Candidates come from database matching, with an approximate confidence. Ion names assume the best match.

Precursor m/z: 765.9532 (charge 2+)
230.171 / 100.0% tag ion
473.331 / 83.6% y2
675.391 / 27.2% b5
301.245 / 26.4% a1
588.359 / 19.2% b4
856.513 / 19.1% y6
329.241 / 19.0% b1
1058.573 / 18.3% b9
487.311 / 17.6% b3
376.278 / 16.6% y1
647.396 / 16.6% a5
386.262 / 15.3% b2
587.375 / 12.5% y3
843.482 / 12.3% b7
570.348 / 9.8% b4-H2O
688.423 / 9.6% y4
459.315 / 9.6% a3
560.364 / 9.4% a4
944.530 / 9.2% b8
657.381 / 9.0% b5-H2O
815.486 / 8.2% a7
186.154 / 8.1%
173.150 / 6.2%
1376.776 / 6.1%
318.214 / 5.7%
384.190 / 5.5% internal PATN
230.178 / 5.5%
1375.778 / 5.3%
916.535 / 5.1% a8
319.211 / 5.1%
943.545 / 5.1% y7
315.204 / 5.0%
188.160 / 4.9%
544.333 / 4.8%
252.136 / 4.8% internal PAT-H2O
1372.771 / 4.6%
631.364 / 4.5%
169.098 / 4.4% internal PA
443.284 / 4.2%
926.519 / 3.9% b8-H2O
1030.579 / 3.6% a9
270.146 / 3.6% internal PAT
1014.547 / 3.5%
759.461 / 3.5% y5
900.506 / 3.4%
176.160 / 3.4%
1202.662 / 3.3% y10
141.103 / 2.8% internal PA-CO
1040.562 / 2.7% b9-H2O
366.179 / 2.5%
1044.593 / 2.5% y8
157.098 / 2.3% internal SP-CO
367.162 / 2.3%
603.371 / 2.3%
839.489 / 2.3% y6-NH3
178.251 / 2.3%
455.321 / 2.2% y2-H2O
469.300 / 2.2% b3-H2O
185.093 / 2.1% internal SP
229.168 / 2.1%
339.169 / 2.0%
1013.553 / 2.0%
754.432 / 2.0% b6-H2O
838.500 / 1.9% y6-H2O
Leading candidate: [+229.1629]-VGTTSPATNPK[+229.1629]
ID confidence: 99%
PTMs: a TMT 6/10/11-plex tag on the N-terminus and a TMT 6/10/11-plex tag on K11
Chemical formula: C61[13C]8H117N15[15N]2O21
Monoisotopic mass: 1529.8819 Da
Intensity explained: 85%
Backbone bonds with an ion: 10 of 10
From protein: Prepilin-type N-terminal cleavage/methylation domain-containing protein (Dhaf_3556, B8FQB3)
Species: Desulfitobacterium hafniense
Measured neutral mass: 1529.892 Da

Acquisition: Source species: Desulfitobacterium hafniense DCB-2. The sample: strain: DCB-2; material: cells; extract: OFF-Gel peptide fraction; fraction: 12. Digestion protease: trypsin. The measurements used Orbitrap Fusion Lumos as the mass spectrometer and HCD for fragmentation.